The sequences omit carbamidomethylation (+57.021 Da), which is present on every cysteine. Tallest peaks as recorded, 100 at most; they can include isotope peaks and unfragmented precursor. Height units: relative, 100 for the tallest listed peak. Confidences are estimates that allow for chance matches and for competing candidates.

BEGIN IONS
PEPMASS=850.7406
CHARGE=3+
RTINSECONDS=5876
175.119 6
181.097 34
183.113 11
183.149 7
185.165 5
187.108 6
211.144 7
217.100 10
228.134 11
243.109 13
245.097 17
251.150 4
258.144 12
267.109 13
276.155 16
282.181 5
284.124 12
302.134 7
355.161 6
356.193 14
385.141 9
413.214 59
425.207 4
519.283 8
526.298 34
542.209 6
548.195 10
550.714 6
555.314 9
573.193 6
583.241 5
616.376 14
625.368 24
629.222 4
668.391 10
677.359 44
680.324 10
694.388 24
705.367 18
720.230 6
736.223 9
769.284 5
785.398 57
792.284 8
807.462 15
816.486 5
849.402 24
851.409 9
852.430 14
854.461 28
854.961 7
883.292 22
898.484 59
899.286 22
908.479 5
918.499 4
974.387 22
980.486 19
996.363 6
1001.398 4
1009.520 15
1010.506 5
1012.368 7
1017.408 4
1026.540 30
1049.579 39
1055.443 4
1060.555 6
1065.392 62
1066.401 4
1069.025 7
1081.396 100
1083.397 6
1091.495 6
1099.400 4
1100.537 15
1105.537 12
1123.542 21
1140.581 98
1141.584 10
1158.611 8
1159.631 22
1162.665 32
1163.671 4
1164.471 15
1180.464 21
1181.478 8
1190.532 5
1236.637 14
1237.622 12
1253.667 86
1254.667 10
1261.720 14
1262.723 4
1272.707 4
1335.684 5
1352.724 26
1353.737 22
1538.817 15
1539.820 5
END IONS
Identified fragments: none
Hits: no reliable match
Precursor neutral mass: 2549.200 Da

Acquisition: Origin (species): Sordaria macrospora. The sample: strain: R19027 (wild type); genotype: wild type; genome: PRJNA391581; material: mycelium; time: 7 days; medium: BMM liquid medium; method: trypsin digestion, pH 8. The protease here was trypsin.